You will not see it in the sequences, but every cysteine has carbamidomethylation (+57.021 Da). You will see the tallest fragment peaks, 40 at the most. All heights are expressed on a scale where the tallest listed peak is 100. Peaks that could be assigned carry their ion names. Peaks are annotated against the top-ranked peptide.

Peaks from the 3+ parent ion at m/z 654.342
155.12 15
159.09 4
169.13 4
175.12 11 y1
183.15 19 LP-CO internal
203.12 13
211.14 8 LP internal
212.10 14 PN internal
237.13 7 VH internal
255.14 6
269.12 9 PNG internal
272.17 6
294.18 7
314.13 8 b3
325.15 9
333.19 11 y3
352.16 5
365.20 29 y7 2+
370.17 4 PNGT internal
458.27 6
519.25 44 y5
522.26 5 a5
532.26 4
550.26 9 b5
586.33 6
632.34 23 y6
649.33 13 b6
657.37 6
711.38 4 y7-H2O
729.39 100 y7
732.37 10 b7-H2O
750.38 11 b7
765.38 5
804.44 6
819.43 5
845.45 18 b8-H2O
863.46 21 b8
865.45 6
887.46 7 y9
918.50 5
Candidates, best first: {"SPEVHVTLPNGTPLGETGR": "very strong"}
Modifications: none | Chemical formula: C84H137N25O29 | Calculated mass: 1960.0014 Da | Protein: Efflux transporter, RND family, MFP subunit (SPO1398, Q5LTL6) | Residues: 277-295 | Residues whose order the peaks leave open: S1-E3, V4-H5, P9-N10, G11-T12, G15-E16, T17-G18

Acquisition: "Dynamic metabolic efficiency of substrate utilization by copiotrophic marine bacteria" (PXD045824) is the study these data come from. Organisms in this study: Alteromonas macleodii and Ruegeria pomeroyi DSS-3. Experimental condition: strain: DSS-3; material: cells; medium: acetate. Enzyme used for proteolysis: trypsin. Mass spectrometer used: Orbitrap Fusion.